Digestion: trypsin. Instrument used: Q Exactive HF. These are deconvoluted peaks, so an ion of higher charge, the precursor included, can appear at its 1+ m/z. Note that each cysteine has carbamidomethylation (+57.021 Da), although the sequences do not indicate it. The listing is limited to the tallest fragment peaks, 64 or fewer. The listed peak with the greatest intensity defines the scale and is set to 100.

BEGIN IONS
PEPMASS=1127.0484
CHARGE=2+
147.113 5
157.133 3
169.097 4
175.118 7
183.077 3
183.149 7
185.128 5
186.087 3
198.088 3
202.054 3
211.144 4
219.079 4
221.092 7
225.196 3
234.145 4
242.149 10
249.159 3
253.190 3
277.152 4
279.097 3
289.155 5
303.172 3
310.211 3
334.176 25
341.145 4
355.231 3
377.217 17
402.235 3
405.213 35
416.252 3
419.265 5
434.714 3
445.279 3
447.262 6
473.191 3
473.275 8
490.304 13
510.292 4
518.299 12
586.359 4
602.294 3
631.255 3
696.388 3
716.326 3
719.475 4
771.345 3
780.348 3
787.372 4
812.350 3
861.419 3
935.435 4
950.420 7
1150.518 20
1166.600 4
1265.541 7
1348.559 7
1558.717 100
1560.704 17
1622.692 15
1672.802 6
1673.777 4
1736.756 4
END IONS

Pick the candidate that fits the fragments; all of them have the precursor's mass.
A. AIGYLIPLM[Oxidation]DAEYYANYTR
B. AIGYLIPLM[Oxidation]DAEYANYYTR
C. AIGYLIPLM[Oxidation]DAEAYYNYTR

AIGYLIPLM[Oxidation]DAEYANYYTR, option B.

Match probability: 0.99
Assignments: y13-64 at 1558.717; b4 at 405.213; int IGY at 334.176; y9 at 1150.518; a4 at 377.217; y13 at 1622.692; a5 at 490.304; b5 at 518.299; b3 at 242.149; y10 at 1265.541; y7 at 950.420; y1 at 175.118; int IGYL at 447.262; b2 at 185.128; y6 at 787.372; y4 at 602.294; y5 at 716.326; a2 at 157.133